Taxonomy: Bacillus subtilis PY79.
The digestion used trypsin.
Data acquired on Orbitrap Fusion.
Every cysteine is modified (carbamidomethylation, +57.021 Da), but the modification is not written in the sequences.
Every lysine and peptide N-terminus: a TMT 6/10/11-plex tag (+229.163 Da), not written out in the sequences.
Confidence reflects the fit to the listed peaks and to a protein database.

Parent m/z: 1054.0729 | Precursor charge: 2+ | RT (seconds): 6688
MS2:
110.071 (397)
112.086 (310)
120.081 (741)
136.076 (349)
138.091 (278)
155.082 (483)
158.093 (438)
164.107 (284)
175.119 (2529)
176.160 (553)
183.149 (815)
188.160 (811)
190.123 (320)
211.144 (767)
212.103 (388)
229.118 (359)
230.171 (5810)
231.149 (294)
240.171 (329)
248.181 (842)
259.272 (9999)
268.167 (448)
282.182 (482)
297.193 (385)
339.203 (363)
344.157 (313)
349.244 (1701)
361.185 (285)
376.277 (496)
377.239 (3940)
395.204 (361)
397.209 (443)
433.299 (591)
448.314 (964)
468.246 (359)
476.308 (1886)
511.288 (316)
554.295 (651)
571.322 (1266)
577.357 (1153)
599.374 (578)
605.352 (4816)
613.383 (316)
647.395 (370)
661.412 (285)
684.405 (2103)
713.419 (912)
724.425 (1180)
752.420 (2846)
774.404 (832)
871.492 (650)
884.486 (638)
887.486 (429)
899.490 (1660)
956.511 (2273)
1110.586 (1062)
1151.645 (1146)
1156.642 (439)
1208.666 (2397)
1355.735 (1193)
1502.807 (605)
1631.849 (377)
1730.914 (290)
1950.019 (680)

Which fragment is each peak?
  175.119 y1
  361.185 y3
  571.322 y5
  684.405 y6
  884.486 y8
  1151.645 y11
  1208.666 y12
  1355.735 y13
  1502.807 y14
  1631.849 y15
  1730.914 y16
  377.239 b1
  476.308 b2
  605.352 b3
  752.420 b4
  899.490 b5
  956.511 b6
  1110.586 b8
  158.093 y1-NH3
  344.157 y3-NH3
  554.295 y5-NH3
  349.244 a1
  448.314 a2
  577.357 a3
  724.425 a4
  871.492 a5
  155.082 internal GP
  183.149 internal LP-CO
  211.144 internal LP
  212.103 internal GPG
  229.118 internal VE
  268.167 internal PGI
  282.182 internal PLA
  339.203 internal PGIA
  397.209 internal PLAD
  468.246 internal PGIAE
  112.086 immonium R-NH3
  120.081 immonium F
  230.171 tag ion

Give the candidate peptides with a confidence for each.
#1 FVEFFGPGIAELPLADR, probability 0.99